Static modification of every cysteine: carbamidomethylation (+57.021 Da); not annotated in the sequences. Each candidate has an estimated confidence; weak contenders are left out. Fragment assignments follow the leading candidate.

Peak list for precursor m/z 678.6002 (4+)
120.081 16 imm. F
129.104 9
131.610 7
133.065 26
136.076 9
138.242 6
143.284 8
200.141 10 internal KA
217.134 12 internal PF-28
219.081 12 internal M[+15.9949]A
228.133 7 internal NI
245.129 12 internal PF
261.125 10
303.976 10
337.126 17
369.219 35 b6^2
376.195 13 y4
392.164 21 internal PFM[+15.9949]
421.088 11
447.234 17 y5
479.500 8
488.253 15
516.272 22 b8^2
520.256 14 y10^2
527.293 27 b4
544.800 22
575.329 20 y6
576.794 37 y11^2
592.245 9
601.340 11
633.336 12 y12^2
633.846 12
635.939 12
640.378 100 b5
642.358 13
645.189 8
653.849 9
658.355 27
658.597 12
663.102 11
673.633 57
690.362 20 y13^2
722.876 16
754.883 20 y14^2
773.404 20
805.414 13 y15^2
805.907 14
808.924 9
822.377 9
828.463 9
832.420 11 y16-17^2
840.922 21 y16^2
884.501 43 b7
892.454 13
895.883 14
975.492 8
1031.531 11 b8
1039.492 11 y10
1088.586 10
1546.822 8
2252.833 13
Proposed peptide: IRQELPFM[+15.9949]ATENIIMAM[+31.9898]VKAGGSR (55%) or IRQELPFM[+15.9949]ATENIIM[+31.9898]AMVKAGGSR (35%)
From protein: Adenylosuccinate lyase (ADSL, P30566) | Taxon: Homo sapiens | Observed mass: 2710.372 Da

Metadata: Sample source (organism): Homo sapiens. Digest: trypsin. The spectra come from Q Exactive, and fragmentation was by HCD.